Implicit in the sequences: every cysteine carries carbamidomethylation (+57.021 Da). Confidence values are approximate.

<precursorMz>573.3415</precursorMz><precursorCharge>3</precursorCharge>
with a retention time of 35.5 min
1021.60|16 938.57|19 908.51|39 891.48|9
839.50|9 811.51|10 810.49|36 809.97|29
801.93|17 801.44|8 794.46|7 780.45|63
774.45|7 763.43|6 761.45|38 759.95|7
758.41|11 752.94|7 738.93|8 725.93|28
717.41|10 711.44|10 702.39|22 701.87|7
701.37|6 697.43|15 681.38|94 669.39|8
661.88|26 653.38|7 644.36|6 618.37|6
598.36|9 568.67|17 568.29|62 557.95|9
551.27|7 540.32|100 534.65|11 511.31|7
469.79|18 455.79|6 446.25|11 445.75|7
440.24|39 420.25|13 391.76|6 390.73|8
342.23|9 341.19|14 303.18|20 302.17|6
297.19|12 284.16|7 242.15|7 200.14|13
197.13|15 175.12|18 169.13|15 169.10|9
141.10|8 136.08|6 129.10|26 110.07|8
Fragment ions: y1+ +R (175.12), y2+ +Q (303.18), y3+ +H (440.24), y4+ +Q (568.29), y5+ +L (681.38), y5++ (341.19), y6+ +V (780.45), y6++ (390.73), y7+ +Q (908.51), y8+ +L (1021.60), y10++ +TL (618.37), y11++ +S (661.88), y12++ +K (725.93), y13++ +A (761.45), y14++ +P (809.97), y14+++ (540.32), b2+ +VP (197.13), b5++ +AKS (242.15), b7+ +TL (697.43), b9+ +LQ (938.57), b9++ (469.79), y4-NH3+ (551.27), y7-NH3+ (891.48), y7-NH3++ (446.25), y13-NH3++ (752.94), b6-NH3++ (284.16), a2+ (169.13), PA-CO internal (141.10), PA internal (169.10), AK internal (200.14), PAK internal (297.19), STL internal (302.17), PAKSTL internal (598.36), H immonium (110.07)
Candidates:
1) VPAKSTLLQVLQHQR 0.99
Formula: C76H132N24O21
Theoretical neutral mass: 1716.9999 Da
Cleavages seen: 13 of 14
Taxon: Homo sapiens
Observed mass: 1717.003 Da
Stretches of unproven order: T6-L7

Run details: The biological source of the sample is Homo sapiens. enzyme=trypsin. The peptide ions were fragmented by HCD.